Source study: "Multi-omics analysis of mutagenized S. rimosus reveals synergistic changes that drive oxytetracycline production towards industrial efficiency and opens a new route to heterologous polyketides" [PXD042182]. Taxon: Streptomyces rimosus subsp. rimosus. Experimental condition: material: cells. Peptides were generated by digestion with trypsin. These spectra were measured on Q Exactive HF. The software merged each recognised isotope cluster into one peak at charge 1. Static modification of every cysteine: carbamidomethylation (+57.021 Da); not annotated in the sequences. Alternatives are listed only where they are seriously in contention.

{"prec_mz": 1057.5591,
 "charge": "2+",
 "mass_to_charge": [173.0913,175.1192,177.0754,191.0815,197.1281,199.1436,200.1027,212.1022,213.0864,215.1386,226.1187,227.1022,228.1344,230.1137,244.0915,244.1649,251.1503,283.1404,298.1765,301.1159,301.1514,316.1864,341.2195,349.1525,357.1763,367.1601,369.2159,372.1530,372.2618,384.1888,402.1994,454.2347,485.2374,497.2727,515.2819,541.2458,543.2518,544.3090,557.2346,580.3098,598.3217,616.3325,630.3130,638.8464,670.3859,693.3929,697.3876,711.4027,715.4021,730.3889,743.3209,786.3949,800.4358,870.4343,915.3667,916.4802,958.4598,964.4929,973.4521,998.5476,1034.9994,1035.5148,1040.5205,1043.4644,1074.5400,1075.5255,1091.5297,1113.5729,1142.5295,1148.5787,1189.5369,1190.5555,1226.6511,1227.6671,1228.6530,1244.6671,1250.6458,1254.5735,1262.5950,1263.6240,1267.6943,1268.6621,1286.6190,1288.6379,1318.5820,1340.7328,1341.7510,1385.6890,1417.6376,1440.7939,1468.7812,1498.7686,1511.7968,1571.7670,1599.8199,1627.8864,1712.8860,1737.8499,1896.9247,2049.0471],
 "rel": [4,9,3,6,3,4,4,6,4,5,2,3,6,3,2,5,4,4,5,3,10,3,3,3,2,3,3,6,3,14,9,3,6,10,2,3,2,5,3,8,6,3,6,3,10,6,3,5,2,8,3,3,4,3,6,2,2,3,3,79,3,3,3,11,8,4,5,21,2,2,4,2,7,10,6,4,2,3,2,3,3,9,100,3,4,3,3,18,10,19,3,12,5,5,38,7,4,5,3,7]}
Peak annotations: 244.1649 (y2); 372.2618 (y3); 544.3090 (y5); 730.3889 (y6); 1074.5400 (y9); 1286.6190 (y11); 1385.6890 (y12); 1498.7686 (y13); 1599.8199 (y14); 1712.8860 (y15); 173.0913 (b2); 301.1514 (b3); 402.1994 (b4); 515.2819 (b5); 616.3325 (b6); 283.1404 (b3-18); 384.1888 (b4-18); 497.2727 (b5-18); 598.3217 (b6-18); 711.4027 (b7-18); 298.1765 (internal-TIT-18); 316.1864 (internal-TIT); 557.2346 (internal-PDSAW); 743.3209 (internal-PDSAWW)
Match: TAQTITLVPDSAWWGDKPK
Assignment confidence: good, 90%
PTMs: none | Molecular formula: C97H148N24O29 | Theoretical neutral mass: 2113.0844 Da | Precursor mass error: +9.1 ppm | Cleavages seen: 12 of 18 | Protein: Monoacyl phosphatidylinositol tetramannoside-binding protein LpqW (SRIMR7_23100, A0ABY3Z419) | Measured neutral mass: 2113.104 Da | Residues whose order the peaks leave open: T1-A2, P9-D10, S11-W13, G15-D16, P18-K19